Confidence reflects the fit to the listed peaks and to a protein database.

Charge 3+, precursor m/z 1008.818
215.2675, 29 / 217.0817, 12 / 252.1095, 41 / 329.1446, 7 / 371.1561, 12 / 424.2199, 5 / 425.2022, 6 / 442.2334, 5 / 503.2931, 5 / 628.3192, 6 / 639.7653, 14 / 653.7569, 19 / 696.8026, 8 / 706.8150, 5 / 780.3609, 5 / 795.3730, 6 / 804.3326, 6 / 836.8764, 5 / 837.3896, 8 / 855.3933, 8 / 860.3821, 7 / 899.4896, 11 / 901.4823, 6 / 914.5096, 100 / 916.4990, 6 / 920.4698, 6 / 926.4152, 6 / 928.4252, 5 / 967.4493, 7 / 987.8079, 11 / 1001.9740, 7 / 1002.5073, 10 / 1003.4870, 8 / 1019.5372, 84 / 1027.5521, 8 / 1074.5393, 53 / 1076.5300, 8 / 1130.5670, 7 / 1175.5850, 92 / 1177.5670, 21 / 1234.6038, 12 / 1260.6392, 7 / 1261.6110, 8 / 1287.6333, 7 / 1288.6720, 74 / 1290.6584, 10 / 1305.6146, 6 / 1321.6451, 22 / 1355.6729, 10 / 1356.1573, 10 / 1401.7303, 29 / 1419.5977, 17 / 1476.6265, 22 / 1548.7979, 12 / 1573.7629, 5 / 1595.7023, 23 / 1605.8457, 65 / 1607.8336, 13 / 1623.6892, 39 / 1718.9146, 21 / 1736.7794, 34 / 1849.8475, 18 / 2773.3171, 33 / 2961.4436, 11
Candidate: HNHGFM(ox)WNEHLGFILTC(cam)PSNLGTGLR [90%]
Modified residues: oxidation on M6 and carbamidomethylation on C17
Calculated monoisotopic mass: 3023.4283 Da
Bond coverage: 10 of 25
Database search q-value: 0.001
Protein match: creatine kinase (ckmb, A8E5L0)
Organism: Danio rerio
Order not shown by the fragments: H1-N2, H3-H10, P18-L21, G22-R26
Peak assignments: [(252.11, "b2"), (371.16, "b3-18"), (503.29, "y5"), (653.76, "b10^2+"), (860.38, "b14-17^2+"), (914.51, "y9"), (967.45, "b16-17^2+"), (1074.54, "y10"), (1175.59, "y11"), (1288.67, "y12"), (1401.73, "y13"), (1419.60, "b11"), (1476.63, "b12"), (1548.80, "y14"), (1595.70, "a13"), (1605.85, "y15"), (1623.69, "b13"), (1718.91, "y16"), (1736.78, "b14"), (1849.85, "b15"), (2773.32, "y24")]

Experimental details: Material from Danio rerio was analysed. Enzyme used for proteolysis: trypsin. Measurements were performed with Q Exactive HF as the instrument. Where isotope peaks gave a fragment's charge, it was converted to its singly charged m/z.